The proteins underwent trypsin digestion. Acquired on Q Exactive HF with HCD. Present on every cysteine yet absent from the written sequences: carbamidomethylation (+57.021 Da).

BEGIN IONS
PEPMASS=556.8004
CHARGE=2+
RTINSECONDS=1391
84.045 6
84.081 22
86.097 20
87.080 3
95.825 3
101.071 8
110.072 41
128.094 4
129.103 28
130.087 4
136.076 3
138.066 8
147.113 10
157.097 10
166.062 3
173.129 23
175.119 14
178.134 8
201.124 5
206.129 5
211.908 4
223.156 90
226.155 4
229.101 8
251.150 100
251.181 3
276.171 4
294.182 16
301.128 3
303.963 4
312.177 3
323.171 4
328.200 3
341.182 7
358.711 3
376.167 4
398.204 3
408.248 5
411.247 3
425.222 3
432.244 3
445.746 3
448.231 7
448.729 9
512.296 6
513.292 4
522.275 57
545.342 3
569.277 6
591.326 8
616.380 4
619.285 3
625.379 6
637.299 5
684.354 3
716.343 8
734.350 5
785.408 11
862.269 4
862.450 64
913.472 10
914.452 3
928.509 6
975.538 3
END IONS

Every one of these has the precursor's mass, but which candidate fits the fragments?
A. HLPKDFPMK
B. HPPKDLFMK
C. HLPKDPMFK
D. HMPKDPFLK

Choice C (HLPKDPMFK).

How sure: 99%
Assigned peaks: 84.081 imm. K-NH3; 86.097 imm. L/I; 110.072 imm. H; 129.103 y1-H2O; 130.087 y1-NH3; 147.113 y1; 223.156 a2; 226.155 internal PK; 229.101 internal PM; 251.150 b2; 276.171 y2-H2O; 294.182 y2; 341.182 internal PKD; 376.167 internal PMF; 425.222 y3; 522.275 y4; 569.277 internal PKDPM; 591.326 b5; 619.285 y5-H2O; 637.299 y5; 716.343 internal PKDPMF; 862.450 y7; 975.538 y8